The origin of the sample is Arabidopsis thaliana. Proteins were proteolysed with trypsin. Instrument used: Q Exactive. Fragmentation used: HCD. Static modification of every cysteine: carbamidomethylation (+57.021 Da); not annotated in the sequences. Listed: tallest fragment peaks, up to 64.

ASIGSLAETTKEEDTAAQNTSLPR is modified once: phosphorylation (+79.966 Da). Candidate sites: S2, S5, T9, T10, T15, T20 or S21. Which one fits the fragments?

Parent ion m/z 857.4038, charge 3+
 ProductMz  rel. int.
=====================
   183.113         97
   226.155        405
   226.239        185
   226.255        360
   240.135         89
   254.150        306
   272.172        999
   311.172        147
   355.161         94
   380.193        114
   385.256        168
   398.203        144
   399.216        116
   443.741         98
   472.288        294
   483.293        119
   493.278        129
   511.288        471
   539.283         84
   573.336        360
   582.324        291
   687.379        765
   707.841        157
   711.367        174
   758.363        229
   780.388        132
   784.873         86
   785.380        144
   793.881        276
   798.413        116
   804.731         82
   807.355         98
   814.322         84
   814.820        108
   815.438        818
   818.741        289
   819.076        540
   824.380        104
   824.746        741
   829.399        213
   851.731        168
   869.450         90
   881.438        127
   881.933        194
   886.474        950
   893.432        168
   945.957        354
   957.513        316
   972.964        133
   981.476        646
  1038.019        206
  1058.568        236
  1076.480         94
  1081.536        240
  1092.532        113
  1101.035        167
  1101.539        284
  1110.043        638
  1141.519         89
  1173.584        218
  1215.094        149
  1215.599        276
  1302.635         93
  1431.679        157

Site: S2. Peptide: AS(ph)IGSLAETTKEEDTAAQNTSLPR. The fragment evidence, y20^2 at 1081.536 and y21^2 at 1110.043, agrees with S2 but not with S5. y17^2 at 945.957, y18^2 at 981.476 and y21^2 at 1110.043 can be explained by S2 but not by T9. Supporting ion data: y17^2 at 945.957, y18^2 at 981.476 and y21^2 at 1110.043. Fit: S2, not T10.

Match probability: 0.98
Fragment matches: y2 272.172, y3 385.256, y4 472.288, y5 573.336, y6 687.379, y7 815.438, y8 886.474, y8^2 443.741, y9 957.513, y10 1058.568, y11 1173.584, y12 1302.635, y13 1431.679, y14^2 780.388, y16^2 881.438, y17^2 945.957, y18^2 981.476, y19^2 1038.019, y20^2 1081.536, y21^2 1110.043, b15^2 807.355, y7-17 798.413, y7-18^2 399.216, y8-17 869.450, y18-17^2 972.964, y21-17^2 1101.539, b3-98 254.150, b4-98 311.172, b5-98 398.203, b6-98 511.288, b7-98 582.324, b8-98 711.367, b14-98^2 707.841, b15-98^2 758.363, b16-98^2 793.881, b17-98^2 829.399, b18-98^2 893.432, b22-98^2 1101.035, b22-17^2 1141.519, precursor-98^3 824.746, precursor-17^3 851.731, y16^2 isotope 881.933